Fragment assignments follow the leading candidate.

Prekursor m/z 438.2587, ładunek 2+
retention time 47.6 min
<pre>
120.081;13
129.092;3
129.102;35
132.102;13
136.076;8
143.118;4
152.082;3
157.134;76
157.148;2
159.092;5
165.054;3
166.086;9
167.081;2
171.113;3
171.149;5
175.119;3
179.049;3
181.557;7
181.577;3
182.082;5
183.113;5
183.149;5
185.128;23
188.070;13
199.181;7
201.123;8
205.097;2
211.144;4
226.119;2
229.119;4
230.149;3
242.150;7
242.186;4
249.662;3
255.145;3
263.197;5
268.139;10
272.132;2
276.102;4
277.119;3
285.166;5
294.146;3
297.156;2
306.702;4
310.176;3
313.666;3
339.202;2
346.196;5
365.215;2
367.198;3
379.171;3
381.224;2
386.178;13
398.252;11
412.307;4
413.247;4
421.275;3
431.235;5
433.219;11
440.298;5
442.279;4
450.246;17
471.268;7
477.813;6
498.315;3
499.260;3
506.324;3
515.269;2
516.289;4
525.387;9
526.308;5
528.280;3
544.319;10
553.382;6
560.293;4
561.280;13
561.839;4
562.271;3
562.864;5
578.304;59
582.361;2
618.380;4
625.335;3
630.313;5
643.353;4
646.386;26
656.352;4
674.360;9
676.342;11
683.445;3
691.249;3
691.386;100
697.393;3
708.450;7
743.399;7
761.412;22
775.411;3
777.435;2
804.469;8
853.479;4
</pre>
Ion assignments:
- 166.086: y1
- 294.146: y2
- 450.246: y3
- 578.304: y4
- 691.386: y5
- 346.196: y5++
- 804.469: y6
- 185.128: b2
- 582.361: b5
- 277.119: y2-NH3
- 433.219: y3-NH3
- 560.293: y4-H2O
- 561.280: y4-NH3
- 674.360: y5-NH3
- 157.134: a2
- 242.150: LQ internal
- 285.166: QR internal
- 398.252: LQR internal
- 526.308: LQRQ internal
- 120.081: immonium F
Suggested sequence: ALLQRQF [99%]
Formula: C40H66N12O10
Calculated mass: 874.5025 Da
Precursor mass error: +0.4 ppm
Species: Homo sapiens

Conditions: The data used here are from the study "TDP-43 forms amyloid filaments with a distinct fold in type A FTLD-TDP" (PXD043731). The sample was obtained from Homo sapiens. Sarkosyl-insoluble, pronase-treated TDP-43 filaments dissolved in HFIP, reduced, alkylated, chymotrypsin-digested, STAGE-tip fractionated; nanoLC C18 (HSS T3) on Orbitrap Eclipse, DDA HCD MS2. Peptides were produced with chymotrypsin as the protease. Instrument = Orbitrap Eclipse; fragmentation = HCD.